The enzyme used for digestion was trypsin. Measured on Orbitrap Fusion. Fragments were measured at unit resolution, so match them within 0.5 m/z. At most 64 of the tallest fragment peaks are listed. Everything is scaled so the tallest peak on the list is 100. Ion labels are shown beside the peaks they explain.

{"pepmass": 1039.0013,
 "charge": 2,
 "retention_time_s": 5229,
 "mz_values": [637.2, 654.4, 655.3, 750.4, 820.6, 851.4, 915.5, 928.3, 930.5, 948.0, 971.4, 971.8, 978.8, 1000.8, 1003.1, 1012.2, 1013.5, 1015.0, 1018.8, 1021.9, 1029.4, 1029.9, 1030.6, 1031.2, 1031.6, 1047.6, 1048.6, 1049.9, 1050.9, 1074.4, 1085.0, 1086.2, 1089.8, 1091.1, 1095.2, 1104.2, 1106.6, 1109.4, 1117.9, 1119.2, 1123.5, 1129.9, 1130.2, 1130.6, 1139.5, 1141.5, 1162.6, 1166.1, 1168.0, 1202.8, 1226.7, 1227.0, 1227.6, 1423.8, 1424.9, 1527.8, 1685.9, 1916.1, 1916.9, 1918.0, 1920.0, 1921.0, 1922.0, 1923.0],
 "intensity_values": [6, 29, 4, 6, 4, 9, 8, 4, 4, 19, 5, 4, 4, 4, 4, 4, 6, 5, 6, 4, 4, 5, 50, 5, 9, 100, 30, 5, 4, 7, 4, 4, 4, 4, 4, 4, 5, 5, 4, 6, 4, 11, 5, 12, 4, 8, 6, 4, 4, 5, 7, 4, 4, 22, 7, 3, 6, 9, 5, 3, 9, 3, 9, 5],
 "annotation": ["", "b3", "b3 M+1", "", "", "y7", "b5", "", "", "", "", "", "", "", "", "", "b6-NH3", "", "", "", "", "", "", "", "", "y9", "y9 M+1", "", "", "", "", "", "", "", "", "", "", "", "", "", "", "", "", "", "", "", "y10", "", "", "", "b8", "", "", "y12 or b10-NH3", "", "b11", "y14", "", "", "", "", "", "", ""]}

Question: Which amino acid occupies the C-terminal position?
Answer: The residue is arginine (R).

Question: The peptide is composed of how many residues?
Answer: It has 15 residues.

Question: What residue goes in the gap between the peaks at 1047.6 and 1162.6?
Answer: The distance between the peaks is 115.0, which fits the residue mass of aspartate (D), 115.0.

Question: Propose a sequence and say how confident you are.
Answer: [+304.2071]-SFDNFDPVTLSSC[+57.0215]QR (high)

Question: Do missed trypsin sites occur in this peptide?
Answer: Missed cleavages: none.

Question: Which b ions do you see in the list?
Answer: b3, b5, b8 and b11.

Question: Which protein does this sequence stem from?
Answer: Pappalysin-1 (PAPPA, F6ZUN7), residues 1180 to 1194; the same sequence is also encoded elsewhere (other genes: 1).